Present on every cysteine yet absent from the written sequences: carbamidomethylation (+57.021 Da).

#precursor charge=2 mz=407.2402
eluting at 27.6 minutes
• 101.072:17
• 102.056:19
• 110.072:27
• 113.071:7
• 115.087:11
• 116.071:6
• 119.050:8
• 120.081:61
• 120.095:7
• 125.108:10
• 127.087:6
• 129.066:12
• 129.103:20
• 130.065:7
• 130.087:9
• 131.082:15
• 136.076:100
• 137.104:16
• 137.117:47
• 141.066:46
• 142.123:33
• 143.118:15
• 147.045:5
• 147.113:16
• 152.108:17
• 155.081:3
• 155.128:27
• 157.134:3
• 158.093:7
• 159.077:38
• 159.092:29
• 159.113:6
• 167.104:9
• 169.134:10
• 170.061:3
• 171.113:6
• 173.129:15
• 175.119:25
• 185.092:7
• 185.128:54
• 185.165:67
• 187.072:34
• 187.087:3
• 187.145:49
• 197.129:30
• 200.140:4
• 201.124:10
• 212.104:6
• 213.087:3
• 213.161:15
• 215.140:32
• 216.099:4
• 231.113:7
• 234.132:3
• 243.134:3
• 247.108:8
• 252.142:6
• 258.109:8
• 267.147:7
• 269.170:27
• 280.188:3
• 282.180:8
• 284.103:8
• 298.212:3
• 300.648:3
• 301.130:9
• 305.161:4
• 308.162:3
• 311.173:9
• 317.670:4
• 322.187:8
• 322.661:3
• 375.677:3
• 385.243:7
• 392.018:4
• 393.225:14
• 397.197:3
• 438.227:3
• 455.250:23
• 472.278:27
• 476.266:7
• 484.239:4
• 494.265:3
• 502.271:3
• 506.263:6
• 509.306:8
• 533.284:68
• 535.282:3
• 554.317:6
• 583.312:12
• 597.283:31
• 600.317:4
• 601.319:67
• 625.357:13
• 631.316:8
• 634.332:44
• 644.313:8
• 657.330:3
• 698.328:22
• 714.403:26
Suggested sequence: VLESSIR(+10) 0.99
Mods: a heavy SILAC label on R7; Formula: C28[13C]6H62N6[15N]4O12; Monoisotopic mass: 812.4631 Da; Error: +3.3 ppm; Explained intensity: 20%; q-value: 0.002; Residues the ladder does not order: none
Ion assignments: Imm-E (102.056); y1 (185.128); a2 (185.165); b2 (213.161); y2 (298.212); y3 (385.243); y4-NH3 (455.250); y4 (472.278); y5-H2O (583.312); y5 (601.319); y6 (714.403)

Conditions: Sample conditions: organism: Homo sapiens; hepatitis C virus; strain: Huh7.5; material: cell lysate streptavidin pull-down; extract: biotinylated proteins, streptavidin enrichment, in-gel trypsin digest. The digestion used trypsin. MS2 spectra: HCD, acquired on Q Exactive.